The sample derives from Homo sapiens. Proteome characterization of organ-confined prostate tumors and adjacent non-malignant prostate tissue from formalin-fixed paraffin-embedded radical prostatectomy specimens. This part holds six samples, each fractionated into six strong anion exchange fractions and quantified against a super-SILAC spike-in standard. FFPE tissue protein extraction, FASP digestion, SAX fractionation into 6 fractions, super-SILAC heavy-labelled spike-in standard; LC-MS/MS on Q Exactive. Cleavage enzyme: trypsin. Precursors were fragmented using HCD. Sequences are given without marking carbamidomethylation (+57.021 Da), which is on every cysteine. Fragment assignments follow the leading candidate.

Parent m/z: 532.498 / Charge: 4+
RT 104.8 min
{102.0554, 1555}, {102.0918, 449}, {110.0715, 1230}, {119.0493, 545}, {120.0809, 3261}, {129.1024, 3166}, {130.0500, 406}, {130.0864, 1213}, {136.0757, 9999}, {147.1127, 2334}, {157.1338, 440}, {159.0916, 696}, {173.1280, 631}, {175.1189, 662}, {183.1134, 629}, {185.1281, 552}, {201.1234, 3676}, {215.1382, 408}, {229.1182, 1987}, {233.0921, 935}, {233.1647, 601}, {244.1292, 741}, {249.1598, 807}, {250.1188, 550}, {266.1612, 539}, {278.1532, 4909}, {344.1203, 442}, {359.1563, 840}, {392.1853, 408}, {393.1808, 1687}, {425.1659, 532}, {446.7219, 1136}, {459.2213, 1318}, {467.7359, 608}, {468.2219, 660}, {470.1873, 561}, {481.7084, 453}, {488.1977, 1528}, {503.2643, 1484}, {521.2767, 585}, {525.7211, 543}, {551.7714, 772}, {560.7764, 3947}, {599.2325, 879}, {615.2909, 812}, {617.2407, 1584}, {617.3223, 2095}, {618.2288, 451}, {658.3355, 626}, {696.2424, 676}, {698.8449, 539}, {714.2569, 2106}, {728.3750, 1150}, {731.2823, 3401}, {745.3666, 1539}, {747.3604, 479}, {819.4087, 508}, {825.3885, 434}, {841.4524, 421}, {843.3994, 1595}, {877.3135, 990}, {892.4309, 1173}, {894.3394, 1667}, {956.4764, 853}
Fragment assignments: y1 = 147.1127, y2 = 278.1532, y3 = 393.1808, y4 = 521.2767, y5 = 658.3355, y6 = 745.3666, y7 = 892.4309, y7(2+) = 446.7219, y8(2+) = 503.2643, y9(2+) = 560.7764, y10(2+) = 617.3223, y11(2+) = 698.8449, b2 = 244.1292, b3 = 359.1563, b4 = 488.1977, b5 = 617.2407, b6 = 731.2823, b7 = 894.3394, y1-H2O = 129.1024, y1-NH3 = 130.0864, y9-H2O(2+) = 551.7714, y12-NH3(2+) = 747.3604, b4-H2O = 470.1873, b5-H2O = 599.2325, b6-NH3 = 714.2569, b7-NH3 = 877.3135, int LD-CO = 201.1234, int LD = 229.1182, int HK = 266.1612, int SHKN[Deamidated] = 468.2219, imm E = 102.0554, imm H = 110.0715, imm F = 120.0809, imm Y = 136.0757
Matches: {"KDDEENYLDLFSHKN[Deamidated]MK": 0.99}
Calculated mass: 2125.9626 Da | Share of listed intensity explained: 77% | Cleavages seen: 15 of 16 | Protein: KH domain-containing, RNA-binding, signal transduction-associated protein 1 (KHDRBS1, Q07666) | Position in protein: 139-155 | Taxon: Homo sapiens